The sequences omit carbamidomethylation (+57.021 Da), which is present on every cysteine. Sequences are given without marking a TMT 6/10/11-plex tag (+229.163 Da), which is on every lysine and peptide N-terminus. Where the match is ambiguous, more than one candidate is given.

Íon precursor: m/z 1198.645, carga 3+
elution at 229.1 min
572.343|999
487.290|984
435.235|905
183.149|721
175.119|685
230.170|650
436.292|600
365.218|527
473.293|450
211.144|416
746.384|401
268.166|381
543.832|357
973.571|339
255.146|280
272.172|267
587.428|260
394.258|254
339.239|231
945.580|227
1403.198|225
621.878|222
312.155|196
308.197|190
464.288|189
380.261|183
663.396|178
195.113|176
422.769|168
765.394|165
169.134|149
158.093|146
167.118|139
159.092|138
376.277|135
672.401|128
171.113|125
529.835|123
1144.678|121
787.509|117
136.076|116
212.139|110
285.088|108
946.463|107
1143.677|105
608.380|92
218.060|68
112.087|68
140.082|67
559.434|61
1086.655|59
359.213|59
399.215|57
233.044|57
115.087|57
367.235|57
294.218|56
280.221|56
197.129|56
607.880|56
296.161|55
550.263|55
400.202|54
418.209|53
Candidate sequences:
1) KAEGEIGVTPPLGVWDPLGCLAEPVDYPR - 0.99
Calculated mass: 3592.9005 Da | Explained intensity: 81% | Neutral mass: 3592.913 Da | Cleavage: one end was not made by the enzyme
Peak labels: 112.09 imm R-NH3; 136.08 imm Y; 158.09 y1-NH3; 159.09 imm W; 167.12 internal PP-CO; 169.13 internal PV-CO; 171.11 internal IG; 175.12 y1; 183.15 internal PL-CO; 195.11 internal PP; 197.13 internal PV; 211.14 internal PL; 218.06 internal GC; 230.17 tag ion; 255.15 y2-NH3; 268.17 internal PLG; 272.17 y2; 294.22 b1^2; 296.16 internal TPP; 308.20 internal PPL; 312.16 internal PVD; 365.22 internal PPLG; 367.24 internal PLGV; 394.26 b3^2; 418.21 y3-NH3; 422.77 b4^2; 435.24 y3; 464.29 internal PPLGV; 487.29 b5^2; 543.83 b6^2; 550.26 y4; 559.43 a1; 572.34 b7^2; 587.43 b1; 621.88 b8^2; 663.40 b9-H2O^2; 672.40 b9^2; 746.38 y6; 787.51 b3; 945.58 a5; 946.46 y8; 973.57 b5; 1086.66 b6; 1143.68 b7; 1144.68 b7 13C

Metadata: The sample material stems from Emiliania huxleyi. Peptides were produced with trypsin as the protease. Instrument: Q Exactive HF, HCD.